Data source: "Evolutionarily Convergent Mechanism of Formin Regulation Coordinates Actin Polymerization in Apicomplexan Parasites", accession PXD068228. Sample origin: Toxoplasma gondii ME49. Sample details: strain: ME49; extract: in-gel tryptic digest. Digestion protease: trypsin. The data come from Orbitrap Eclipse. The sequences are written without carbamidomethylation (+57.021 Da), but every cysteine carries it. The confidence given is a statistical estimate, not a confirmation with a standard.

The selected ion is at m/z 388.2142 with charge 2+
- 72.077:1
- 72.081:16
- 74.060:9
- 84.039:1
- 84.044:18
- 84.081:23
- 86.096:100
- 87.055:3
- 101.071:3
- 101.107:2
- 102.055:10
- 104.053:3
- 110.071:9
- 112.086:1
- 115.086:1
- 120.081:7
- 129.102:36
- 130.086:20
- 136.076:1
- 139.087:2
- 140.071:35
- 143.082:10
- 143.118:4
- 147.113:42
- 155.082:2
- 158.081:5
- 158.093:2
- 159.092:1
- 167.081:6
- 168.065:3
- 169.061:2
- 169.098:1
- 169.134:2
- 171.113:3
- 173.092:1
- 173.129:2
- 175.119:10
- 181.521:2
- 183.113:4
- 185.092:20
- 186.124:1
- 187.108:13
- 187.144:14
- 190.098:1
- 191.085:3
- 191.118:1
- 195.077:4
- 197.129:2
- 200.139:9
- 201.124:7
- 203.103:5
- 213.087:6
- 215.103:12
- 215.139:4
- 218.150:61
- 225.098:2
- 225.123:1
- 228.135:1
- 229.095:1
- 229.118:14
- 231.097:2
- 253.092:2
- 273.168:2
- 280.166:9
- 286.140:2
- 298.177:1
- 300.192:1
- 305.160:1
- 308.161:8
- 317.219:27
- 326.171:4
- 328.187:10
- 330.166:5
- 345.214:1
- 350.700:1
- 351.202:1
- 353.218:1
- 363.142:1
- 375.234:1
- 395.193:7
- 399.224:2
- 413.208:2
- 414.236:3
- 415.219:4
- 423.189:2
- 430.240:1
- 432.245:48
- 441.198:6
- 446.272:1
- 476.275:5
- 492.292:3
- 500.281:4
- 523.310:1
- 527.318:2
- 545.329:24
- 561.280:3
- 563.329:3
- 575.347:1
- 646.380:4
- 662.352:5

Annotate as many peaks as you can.
147.113 is y1+ +K; 218.150 is y2+ +A; 317.219 is y3+ +V; 432.245 is y4+ +D; 545.329 is y5+ +L; 273.168 is y5++; 646.380 is y6+ +T; 231.097 is b2+ +ET; 129.102 is y1-H2O+; 130.086 is y1-NH3+; 200.139 is y2-H2O+; 201.124 is y2-NH3+; 300.192 is y3-NH3+; 414.236 is y4-H2O+; 415.219 is y4-NH3+; 527.318 is y5-H2O+; 213.087 is b2-H2O+; 326.171 is b3-H2O+; 441.198 is b4-H2O+; 102.055 is a1+; 203.103 is a2+; 143.118 is int VA-CO; 171.113 is int VA; 187.108 is int DV-CO; 187.144 is int TL-CO; 197.129 is int TL-H2O; 215.103 is int DV; 215.139 is int TL; 229.118 is int LD; 286.140 is int DVA; 328.187 is int LDV; 330.166 is int TLD; 399.224 is int LDVA; 72.081 is immonium V; 74.060 is immonium T; 84.044 is immonium E-H2O; 84.081 is immonium K-NH3; 86.096 is immonium L/I; 101.107 is immonium K

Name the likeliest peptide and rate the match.
1. ETLDVAK	0.99

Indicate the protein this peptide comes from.
Uncharacterized protein (TGME49_250820, A0A125YIE5), residues 1121 to 1127.

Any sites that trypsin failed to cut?
None present.

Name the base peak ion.
m/z 86.096 corresponds to immonium L/I, i.e. the immonium ion of leucine or isoleucine.

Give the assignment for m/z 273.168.
The peak at m/z 273.168 is the ion y5++, which here means the last 5 residues (LDVAK), charge 2+.